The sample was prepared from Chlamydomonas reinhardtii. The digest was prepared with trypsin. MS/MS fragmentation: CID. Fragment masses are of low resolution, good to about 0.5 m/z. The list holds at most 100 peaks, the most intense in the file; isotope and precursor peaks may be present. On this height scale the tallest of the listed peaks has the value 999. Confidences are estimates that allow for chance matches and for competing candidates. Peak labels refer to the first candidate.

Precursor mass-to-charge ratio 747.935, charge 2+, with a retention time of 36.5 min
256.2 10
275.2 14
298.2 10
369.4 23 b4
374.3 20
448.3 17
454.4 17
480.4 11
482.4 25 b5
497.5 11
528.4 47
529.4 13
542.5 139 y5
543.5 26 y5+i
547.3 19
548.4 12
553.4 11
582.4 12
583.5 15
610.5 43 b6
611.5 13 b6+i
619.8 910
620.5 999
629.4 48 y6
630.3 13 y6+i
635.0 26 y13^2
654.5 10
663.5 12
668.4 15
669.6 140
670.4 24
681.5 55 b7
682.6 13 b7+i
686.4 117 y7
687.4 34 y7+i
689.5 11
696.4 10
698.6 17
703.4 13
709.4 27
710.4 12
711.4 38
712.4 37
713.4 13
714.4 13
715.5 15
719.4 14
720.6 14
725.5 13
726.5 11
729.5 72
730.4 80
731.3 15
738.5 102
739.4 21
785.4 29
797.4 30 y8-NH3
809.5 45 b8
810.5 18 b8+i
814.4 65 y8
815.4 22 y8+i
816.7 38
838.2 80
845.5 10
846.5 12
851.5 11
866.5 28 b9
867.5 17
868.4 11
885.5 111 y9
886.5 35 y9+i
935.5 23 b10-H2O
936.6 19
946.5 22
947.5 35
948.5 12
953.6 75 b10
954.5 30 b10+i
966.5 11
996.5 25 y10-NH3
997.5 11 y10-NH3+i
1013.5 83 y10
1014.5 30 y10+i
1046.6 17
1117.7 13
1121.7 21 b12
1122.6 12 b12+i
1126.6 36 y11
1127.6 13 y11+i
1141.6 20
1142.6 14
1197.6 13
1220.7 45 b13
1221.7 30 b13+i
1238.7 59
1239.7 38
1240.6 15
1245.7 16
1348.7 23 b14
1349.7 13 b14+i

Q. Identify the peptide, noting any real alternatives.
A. LLAALQAQGSPAVQK
Estimated confidence: 0.99

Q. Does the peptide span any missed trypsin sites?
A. Zero missed sites.

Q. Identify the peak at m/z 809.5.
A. Identity of m/z 809.5: b8 - the first 8 residues (LLAALQAQ), charge 1+.

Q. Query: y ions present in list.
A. y5, y6, y7, y8, y9, y10, y11 and y13.

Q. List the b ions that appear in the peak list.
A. b4, b5, b6, b7, b8, b9, b10, b12, b13 and b14.